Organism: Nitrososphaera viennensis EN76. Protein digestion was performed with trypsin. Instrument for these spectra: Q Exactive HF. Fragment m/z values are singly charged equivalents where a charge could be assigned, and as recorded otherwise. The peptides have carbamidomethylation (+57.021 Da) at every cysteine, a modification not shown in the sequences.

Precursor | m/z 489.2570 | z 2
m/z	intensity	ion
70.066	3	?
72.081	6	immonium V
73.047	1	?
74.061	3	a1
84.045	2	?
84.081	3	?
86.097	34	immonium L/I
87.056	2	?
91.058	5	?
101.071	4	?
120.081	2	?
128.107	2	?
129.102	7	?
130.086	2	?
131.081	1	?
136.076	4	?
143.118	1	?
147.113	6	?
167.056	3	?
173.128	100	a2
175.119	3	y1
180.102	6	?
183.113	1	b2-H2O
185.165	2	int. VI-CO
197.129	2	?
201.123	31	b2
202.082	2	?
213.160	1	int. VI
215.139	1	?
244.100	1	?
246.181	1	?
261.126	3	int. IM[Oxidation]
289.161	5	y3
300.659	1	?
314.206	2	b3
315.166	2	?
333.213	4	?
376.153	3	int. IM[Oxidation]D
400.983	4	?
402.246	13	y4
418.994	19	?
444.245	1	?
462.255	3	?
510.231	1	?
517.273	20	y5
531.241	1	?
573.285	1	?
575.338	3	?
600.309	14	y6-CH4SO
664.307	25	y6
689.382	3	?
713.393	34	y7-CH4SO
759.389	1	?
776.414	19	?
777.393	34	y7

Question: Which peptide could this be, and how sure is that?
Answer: TVIM[Oxidation]DIGGR 99%

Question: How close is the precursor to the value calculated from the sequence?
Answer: The error is -1.8 ppm, given a calculated m/z of 489.2579.

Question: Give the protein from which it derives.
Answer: histidine kinase (NVIE_001570, A0A060HME2), residues 279 to 287.

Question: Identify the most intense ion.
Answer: The annotation at m/z 173.128 is a2, which stands for the first 2 residues (TV), charge 1+, minus CO.

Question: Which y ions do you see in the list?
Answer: y1, y3, y4, y5, y6 and y7.